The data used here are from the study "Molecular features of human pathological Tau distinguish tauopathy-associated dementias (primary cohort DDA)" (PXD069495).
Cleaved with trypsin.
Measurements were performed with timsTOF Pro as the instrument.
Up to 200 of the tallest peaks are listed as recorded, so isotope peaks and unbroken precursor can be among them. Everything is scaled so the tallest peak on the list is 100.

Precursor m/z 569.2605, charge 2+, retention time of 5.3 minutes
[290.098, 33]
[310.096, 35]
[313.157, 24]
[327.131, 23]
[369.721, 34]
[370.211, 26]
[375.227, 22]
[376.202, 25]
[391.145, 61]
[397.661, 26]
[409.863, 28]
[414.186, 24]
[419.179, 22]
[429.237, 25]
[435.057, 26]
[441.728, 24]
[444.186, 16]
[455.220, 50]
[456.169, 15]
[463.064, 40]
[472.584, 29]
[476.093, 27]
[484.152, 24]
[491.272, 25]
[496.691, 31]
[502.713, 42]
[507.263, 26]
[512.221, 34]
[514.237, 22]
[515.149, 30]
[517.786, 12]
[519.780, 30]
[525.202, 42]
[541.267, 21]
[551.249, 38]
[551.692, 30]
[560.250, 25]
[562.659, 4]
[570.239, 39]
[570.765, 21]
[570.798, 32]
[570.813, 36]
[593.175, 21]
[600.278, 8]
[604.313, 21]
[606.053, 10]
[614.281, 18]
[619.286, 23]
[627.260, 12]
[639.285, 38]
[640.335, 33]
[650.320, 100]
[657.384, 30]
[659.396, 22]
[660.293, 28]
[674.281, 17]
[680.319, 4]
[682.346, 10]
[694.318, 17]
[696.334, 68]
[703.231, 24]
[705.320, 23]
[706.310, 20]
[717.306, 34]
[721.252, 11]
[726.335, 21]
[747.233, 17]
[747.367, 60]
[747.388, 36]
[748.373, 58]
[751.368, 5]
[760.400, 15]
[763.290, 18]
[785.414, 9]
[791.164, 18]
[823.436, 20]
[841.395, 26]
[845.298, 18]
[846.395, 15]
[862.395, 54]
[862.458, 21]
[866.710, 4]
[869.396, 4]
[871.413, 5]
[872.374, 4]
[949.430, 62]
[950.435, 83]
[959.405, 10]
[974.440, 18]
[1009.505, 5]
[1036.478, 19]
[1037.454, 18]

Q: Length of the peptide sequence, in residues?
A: The peptide has 10 residues.

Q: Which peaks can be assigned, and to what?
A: y3 = 375.227 | y5 = 650.320 | y6 = 747.367 | y7 = 862.395 | y8 = 949.430 | y9 = 1036.478 | b4 = 391.145 | b7 = 763.290 | precursor-H2O^2+ = 560.250 | y6 iso1 = 748.373

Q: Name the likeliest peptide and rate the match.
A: TSSDPTC(+71.04)VEK
Probability correct: 0.99
Other possibilities: none

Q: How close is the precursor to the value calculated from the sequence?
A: theoretical_mz=569.2583; error=+3.9 ppm.

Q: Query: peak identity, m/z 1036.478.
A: That peak, m/z 1036.478, is y9: the last 9 residues (SSDPTCVEK), charge 1+.

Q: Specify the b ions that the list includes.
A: b4 and b7.

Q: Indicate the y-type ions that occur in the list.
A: y3, y5, y6, y7, y8 and y9.